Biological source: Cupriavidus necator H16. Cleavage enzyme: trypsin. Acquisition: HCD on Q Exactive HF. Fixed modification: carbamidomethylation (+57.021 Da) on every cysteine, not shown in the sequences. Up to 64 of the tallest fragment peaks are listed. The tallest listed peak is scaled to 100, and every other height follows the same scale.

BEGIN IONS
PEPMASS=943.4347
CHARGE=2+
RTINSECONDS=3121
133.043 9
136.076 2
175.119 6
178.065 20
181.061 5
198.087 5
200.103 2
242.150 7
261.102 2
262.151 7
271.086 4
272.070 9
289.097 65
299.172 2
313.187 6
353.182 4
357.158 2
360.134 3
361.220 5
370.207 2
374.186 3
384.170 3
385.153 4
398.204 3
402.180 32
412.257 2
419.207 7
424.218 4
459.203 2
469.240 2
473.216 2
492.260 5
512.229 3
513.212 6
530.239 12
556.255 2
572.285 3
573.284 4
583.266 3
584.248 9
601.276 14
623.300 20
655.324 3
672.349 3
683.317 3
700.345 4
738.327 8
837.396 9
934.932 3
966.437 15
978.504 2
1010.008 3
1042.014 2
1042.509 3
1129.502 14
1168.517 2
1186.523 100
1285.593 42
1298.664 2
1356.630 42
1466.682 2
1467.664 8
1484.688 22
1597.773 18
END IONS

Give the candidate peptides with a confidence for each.
CQLQAVGYEVDMMVSR
Match confidence: near certain, 99%

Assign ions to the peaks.
m/z 175.119: y1
m/z 262.151: y2
m/z 361.220: y3
m/z 492.260: y4
m/z 623.300: y5
m/z 738.327: y6
m/z 837.396: y7
m/z 966.437: y8
m/z 1129.502: y9
m/z 1186.523: y10
m/z 1285.593: y11
m/z 1356.630: y12
m/z 1484.688: y13
m/z 1597.773: y14
m/z 289.097: b2
m/z 402.180: b3
m/z 530.239: b4
m/z 601.276: b5
m/z 700.345: b6
m/z 556.255: y9-H2O^2
m/z 1168.517: y10-H2O
m/z 1466.682: y13-H2O
m/z 1467.664: y13-NH3
m/z 271.086: b2-H2O
m/z 272.070: b2-NH3
m/z 384.170: b3-H2O
m/z 385.153: b3-NH3
m/z 512.229: b4-H2O
m/z 513.212: b4-NH3
m/z 583.266: b5-H2O
m/z 584.248: b5-NH3
m/z 683.317: b6-NH3
m/z 133.043: a1
m/z 261.102: a2
m/z 374.186: a3
m/z 573.284: a5
m/z 672.349: a6
m/z 200.103: internal QA
m/z 242.150: internal QL
m/z 299.172: internal QAV
m/z 313.187: internal LQA
m/z 370.207: internal QLQ
m/z 412.257: internal LQAV
m/z 136.076: imm(Y)